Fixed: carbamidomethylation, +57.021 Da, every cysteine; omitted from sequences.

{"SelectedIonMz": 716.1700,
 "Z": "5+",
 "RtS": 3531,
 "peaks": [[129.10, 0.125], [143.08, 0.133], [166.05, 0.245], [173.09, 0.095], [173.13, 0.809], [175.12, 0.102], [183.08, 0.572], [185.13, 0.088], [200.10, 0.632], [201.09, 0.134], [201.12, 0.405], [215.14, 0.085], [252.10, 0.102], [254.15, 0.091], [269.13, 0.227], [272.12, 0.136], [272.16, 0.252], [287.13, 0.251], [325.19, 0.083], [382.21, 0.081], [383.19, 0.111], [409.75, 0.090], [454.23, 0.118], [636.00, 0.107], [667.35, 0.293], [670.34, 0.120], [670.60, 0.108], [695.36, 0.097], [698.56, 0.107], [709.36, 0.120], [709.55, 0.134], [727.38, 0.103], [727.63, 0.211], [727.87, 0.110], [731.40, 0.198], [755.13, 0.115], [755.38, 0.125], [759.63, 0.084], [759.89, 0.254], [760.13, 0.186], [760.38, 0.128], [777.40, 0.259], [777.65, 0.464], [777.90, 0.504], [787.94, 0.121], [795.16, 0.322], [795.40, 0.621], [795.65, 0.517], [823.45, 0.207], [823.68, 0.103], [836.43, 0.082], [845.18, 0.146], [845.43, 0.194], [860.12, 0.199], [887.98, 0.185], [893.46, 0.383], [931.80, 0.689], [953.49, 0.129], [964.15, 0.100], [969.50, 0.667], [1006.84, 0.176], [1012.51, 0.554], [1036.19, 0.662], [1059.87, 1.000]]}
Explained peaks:
  175.12 y1+
  409.75 y6++
  667.35 y10++
  731.40 y11++
  787.94 y12++
  823.45 y13++
  887.98 y14++
  953.49 y15++
  636.00 y15+++
  893.46 y22+++
  931.80 y23+++
  969.50 y24+++
  1012.51 y25+++
  1036.19 y26+++
  1059.87 y27+++
  200.10 b2+
  287.13 b3+
  183.08 b2-NH3+
  269.13 b3-H2O+
  382.21 b4-H2O+
  383.19 b4-NH3+
  454.23 b5-NH3+
  143.08 int. AA
  173.09 int. TA
  173.13 int. SL-CO
  185.13 int. LA
  201.09 int. AE
  201.12 int. SL
  254.15 int. SLA-H2O
  272.12 int. AAE
  272.16 int. SLA
ID: AQSLAAEIDTASRDELMEALKEQEEINFRLR
Reliability: 99%
Chemical formula: C151H250N44O54S
Monoisotopic mass: 3575.7890 Da
Error: +6.9 ppm
Share of listed intensity explained: 60%
Protein: Rab11 family-interacting protein 4 (RAB11FIP4, Q86YS3)
Measured neutral mass: 3575.814 Da

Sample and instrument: The biological source of the sample is Homo sapiens. The peptides result from digestion with trypsin. Which fragmentation method? HCD.